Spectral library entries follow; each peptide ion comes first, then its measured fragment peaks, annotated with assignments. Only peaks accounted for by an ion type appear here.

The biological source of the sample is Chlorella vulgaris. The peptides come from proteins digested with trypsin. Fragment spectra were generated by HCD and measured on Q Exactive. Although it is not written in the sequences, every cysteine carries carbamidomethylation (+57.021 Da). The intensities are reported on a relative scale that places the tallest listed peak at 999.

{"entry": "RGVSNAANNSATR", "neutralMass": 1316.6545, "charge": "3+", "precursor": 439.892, "peaks": [[112.087, 101, "imm(R-NH3)"], [158.092, 264, "y(1)-NH3+"], [175.119, 604, "y(1)+"], [259.140, 108, "y(2)-NH3+"], [276.166, 107, "y(2)+"], [313.198, 126, "b(3)+"], [347.202, 114, "y(3)+"], [382.220, 93, "b(4)-H2O+"], [400.230, 106, "b(4)+"], [434.238, 338, "y(4)+"], [486.275, 114, "a(5)+"], [514.275, 999, "b(5)+"], [531.243, 173, "y(5)-NH3+"], [548.281, 488, "y(5)+"], [557.316, 444, "a(6)+"], [585.310, 829, "b(6)+"], [628.353, 113, "a(7)+"], [645.297, 273, "y(6)-NH3+"], [656.347, 197, "b(7)+"], [662.323, 510, "y(6)+"], [716.332, 208, "y(7)-NH3+"], [733.370, 107, "y(7)+"], [770.388, 103, "b(8)+"]]}
Confidence: confident, 99%

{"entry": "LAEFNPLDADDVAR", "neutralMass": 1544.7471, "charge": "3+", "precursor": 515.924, "peaks": [[102.055, 110, "imm(E)"], [120.081, 999, "imm(F)"], [157.133, 125, "a(2)+"], [158.092, 59, "y(1)-NH3+"], [175.119, 320, "y(1)+"], [185.128, 199, "b(2)+"], [246.156, 71, "y(2)+"], [286.139, 105, "DVA internal"], [314.171, 96, "b(3)+"], [325.188, 45, "NPL internal"], [326.169, 71, "PLD internal"], [345.225, 240, "y(3)+"], [348.157, 41, "AEF internal"], [373.153, 58, "EFN-H2O internal"], [391.160, 41, "EFN internal"], [417.125, 64, "DADD internal"], [460.251, 160, "y(4)+"], [558.250, 49, "b(5)-NH3+"], [575.278, 266, "b(5)+"], [646.315, 203, "y(6)+"], [655.308, 47, "b(6)-NH3+"], [672.335, 49, "b(6)+"], [744.320, 47, "y(7)-NH3+"], [761.341, 610, "y(7)+"]]}
Confidence: confident, 99%

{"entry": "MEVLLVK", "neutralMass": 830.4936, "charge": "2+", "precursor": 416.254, "peaks": [[102.055, 247, "imm(E)"], [104.053, 641, "imm(M)"], [129.102, 999, "y(1)-H2O+"], [130.086, 587, "y(1)-NH3+"], [147.113, 756, "y(1)+"], [228.171, 49, "y(2)-H2O+"], [233.095, 362, "a(2)+"], [246.180, 432, "y(2)+"], [261.090, 305, "b(2)+"], [359.267, 217, "y(3)+"], [360.157, 60, "b(3)+"], [472.348, 103, "y(4)+"], [571.417, 240, "y(5)+"], [700.463, 222, "y(6)+"]]}
Confidence: confident, 99%

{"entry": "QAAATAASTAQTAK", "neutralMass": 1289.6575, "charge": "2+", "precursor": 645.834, "peaks": [[101.071, 250, "a(1)+"], [129.103, 525, "y(1)-H2O+"], [130.087, 187, "y(1)-NH3+"], [147.113, 275, "y(1)+"], [172.108, 324, "a(2)+"], [182.092, 176, "b(2)-H2O+"], [183.077, 426, "b(2)-NH3+"], [200.103, 999, "b(2)+"], [218.151, 61, "y(2)+"], [226.120, 229, "AAT-H2O internal"], [244.130, 68, "AAT internal"], [253.130, 217, "b(3)-H2O+"], [254.114, 307, "b(3)-NH3+"], [271.141, 660, "b(3)+"], [283.140, 58, "TAQ-H2O internal"], [301.152, 57, "TAQ internal"], [319.199, 208, "y(3)+"], [324.167, 189, "b(4)-H2O+"], [342.177, 103, "b(4)+"], [447.254, 53, "y(4)+"], [518.294, 67, "y(5)+"], [619.337, 59, "y(6)+"], [636.830, 186, "precursor-H2O++"], [706.370, 105, "y(7)+"], [777.410, 334, "y(8)+"], [848.442, 332, "y(9)+"], [949.491, 335, "y(10)+"], [950.489, 350, "y(10)+ 13C"], [1091.571, 98, "y(12)+"]]}
Confidence: confident, 99%